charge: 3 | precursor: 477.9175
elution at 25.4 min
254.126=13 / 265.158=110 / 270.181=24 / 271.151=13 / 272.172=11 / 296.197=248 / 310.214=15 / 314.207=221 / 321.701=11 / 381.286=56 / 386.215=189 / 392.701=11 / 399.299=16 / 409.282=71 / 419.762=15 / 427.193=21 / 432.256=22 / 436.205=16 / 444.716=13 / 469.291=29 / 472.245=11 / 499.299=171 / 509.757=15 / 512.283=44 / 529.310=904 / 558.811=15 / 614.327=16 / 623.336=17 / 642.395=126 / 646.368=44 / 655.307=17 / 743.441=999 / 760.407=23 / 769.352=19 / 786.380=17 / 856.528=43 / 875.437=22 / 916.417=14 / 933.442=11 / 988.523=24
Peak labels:
y2: 272.172
y3: 386.215
b3-17: 427.193
p-17^3: 472.245
y4: 499.299
y9^2: 558.811
y10-18^2: 614.327
y10^2: 623.336
y5: 646.368
b5-17: 655.307
y6: 760.407
b6-17: 769.352
b6: 786.380
y7: 875.437
b7-17: 916.417
b7: 933.442
y8: 988.523
Candidate: WEKLDNFINRP
Estimated probability: 0.99
Also possible: nothing close
PTMs: none | Calculated monoisotopic mass: 1430.7306 Da | Matched intensity: 17% | Bond coverage: 9 of 10 | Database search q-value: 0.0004 | From protein: Bifunctional ligase/repressor BirA (birA, P06709) | Location: 265-275 | Protein's organism: Escherichia coli | Neutral mass: 1430.731 Da | Cleavage: one end was not made by the enzyme | Order not fixed by the main ion series: R10-P11

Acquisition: The sample was sourced from Myxococcus xanthus. Experimental condition: material: cells; treatment: biotin 100 µM and cephalexin 35 µg/ml; time: 4 h; medium: 1% CTT liquid medium; extract: streptavidin enrichment of biotinylated proteins, on-bead tryptic digest. The sample was digested using trypsin. Acquisition: HCD on Orbitrap Exploris 480.